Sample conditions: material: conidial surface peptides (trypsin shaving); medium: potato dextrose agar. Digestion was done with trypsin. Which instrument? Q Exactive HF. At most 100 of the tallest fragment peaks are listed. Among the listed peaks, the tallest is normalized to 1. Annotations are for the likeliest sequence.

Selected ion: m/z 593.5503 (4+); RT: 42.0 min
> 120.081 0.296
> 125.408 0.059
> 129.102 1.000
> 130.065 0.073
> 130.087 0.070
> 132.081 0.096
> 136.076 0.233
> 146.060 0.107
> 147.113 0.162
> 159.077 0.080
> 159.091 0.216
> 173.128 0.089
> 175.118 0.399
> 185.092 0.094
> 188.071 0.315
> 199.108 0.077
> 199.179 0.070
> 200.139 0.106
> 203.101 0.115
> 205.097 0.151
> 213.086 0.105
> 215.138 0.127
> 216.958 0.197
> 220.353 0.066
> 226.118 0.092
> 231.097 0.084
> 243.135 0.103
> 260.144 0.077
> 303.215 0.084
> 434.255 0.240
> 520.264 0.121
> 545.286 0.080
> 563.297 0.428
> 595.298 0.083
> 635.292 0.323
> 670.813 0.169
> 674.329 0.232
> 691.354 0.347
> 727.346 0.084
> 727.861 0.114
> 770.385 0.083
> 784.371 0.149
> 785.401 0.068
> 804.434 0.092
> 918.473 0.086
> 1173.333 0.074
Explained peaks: 175.118 = y1 +R | 303.215 = y2 +K | 434.255 = y3 +M | 563.297 = y4 +E | 691.354 = y5 +Q | 804.434 = y6 +L | 918.473 = y7 +N | 243.135 = b2 +IE | 520.264 = b9^2+ | 635.292 = b11^2+ +DD | 670.813 = b12^2+ +A | 727.346 = b13^2+ +L | 784.371 = b14^2+ +N | 545.286 = y4-H2O | 674.329 = y5-NH3 | 215.138 = a2 | 260.144 = int(MK)
Proposed sequence: IESQRRPGDDDALNLQEMKR
Match probability: 99%
Mods: none
Calculated monoisotopic mass: 2370.1710 Da
Error: +0.5 ppm
Matched intensity: 42%
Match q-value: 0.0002
Neutral mass: 2370.172 Da
Residues the ladder does not order: I1-E2, S3-D9